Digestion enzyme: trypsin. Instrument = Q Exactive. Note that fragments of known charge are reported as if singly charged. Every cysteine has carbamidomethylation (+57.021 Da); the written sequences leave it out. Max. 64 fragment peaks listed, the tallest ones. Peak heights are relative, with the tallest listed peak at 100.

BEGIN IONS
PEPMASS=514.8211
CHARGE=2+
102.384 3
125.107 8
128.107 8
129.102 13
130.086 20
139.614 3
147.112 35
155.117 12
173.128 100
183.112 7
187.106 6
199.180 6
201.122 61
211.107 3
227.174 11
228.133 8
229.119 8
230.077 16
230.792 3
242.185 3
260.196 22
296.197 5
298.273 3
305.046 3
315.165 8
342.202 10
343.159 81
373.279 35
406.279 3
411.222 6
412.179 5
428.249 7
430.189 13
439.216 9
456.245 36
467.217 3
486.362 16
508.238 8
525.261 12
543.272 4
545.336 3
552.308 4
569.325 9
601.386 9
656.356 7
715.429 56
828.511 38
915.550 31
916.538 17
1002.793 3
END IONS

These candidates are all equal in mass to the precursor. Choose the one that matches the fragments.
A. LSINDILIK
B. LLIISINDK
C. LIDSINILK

A, sequence LSINDILIK. Matched b and y ions: 12 for A, 3 for B and 7 for C.

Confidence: 0.99
Ions assigned:
147.112	y1
260.196	y2
373.279	y3
486.362	y4
601.386	y5
715.429	y6
828.511	y7
915.550	y8
201.122	b2
428.249	b4
543.272	b5
656.356	b6
129.102	y1-H2O
130.086	y1-NH3
242.185	y2-H2O
183.112	b2-H2O
296.197	b3-H2O
411.222	b4-NH3
525.261	b5-H2O
173.128	a2
199.180	internal IL-CO
227.174	internal IL
228.133	internal IN
229.119	internal DI
230.077	internal ND
315.165	internal SIN
342.202	internal DIL
343.159	internal IND
430.189	internal SIND
456.245	internal INDI